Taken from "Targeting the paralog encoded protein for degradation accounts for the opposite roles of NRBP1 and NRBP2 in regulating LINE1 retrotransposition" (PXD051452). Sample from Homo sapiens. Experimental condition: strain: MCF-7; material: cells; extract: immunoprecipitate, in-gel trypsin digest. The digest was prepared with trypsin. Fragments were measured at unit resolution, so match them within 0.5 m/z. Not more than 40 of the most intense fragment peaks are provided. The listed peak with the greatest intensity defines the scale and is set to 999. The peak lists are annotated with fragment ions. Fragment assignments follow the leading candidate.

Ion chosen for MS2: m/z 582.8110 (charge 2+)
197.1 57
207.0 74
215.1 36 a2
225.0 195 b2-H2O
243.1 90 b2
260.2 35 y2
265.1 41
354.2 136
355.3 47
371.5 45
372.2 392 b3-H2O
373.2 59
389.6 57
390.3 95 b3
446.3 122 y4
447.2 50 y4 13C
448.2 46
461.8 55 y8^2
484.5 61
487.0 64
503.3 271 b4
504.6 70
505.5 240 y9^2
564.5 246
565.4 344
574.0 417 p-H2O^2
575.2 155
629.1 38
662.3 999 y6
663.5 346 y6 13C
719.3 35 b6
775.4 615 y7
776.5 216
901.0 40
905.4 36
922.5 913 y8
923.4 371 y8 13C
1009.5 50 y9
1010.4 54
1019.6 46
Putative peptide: (ac)-LSFISEGEIK 75%
Measured neutral mass: 1163.607 Da